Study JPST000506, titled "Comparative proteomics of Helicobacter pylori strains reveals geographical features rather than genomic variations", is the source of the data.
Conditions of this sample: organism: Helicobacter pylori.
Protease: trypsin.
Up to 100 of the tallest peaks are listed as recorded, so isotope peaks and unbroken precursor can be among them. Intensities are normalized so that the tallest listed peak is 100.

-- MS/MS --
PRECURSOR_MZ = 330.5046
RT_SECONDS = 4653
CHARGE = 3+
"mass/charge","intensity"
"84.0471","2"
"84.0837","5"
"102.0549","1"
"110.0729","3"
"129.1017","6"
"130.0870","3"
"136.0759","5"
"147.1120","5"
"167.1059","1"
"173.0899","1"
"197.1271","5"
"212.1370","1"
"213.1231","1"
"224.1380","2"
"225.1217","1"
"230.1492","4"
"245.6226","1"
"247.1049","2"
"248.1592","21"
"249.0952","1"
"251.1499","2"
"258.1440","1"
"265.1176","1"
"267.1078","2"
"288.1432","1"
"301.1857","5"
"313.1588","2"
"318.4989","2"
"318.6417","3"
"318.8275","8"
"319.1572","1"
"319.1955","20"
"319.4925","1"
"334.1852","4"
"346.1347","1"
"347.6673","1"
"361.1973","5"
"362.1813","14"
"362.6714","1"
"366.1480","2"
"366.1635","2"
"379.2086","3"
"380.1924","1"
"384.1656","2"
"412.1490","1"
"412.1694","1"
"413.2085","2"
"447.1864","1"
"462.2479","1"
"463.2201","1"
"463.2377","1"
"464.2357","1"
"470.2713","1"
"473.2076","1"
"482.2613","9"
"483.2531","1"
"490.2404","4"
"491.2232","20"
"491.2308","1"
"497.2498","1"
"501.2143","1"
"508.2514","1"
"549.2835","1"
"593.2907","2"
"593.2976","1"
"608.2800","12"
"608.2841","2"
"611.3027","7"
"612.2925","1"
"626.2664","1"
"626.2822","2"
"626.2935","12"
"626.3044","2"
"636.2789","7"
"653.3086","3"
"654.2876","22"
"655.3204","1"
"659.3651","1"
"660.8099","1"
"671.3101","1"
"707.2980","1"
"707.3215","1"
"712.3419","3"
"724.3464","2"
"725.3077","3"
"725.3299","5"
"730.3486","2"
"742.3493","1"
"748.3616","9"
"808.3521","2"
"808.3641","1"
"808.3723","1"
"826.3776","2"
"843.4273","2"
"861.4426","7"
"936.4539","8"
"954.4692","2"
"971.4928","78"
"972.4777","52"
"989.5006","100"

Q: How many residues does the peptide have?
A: Number of residues: 8.

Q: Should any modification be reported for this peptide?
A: No, none to report.

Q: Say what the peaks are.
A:
* 147.1120 = y1+ +K
* 248.1592 = y2+ +T
* 319.1955 = y3+ +A
* 482.2613 = y4+ +Y
* 611.3027 = y5+ +E
* 748.3616 = y6+ +H
* 861.4426 = y7+ +L
* 379.2086 = b3+ +QLH
* 508.2514 = b4+ +E
* 671.3101 = b5+ +Y
* 742.3493 = b6+ +A
* 129.1017 = y1-H2O+
* 130.0870 = y1-NH3+
* 230.1492 = y2-H2O+
* 301.1857 = y3-H2O+
* 593.2907 = y5-H2O+
* 730.3486 = y6-H2O+
* 843.4273 = y7-H2O+
* 224.1380 = b2-H2O+
* 225.1217 = b2-NH3+
* 361.1973 = b3-H2O+
* 362.1813 = b3-NH3+
* 490.2404 = b4-H2O+
* 491.2232 = b4-NH3+
* 245.6226 = b4-H2O++
* 653.3086 = b5-H2O+
* 654.2876 = b5-NH3+
* 724.3464 = b6-H2O+
* 725.3299 = b6-NH3+
* 362.6714 = b6-H2O++
* 826.3776 = b7-NH3+
* 989.5006 = p+
* 380.1924 = int(LHE)
* 102.0549 = imm(E)
* 110.0729 = imm(H)
* 136.0759 = imm(Y)

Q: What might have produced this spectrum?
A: QLHEYATK
Confidence in the match: very strong, 99%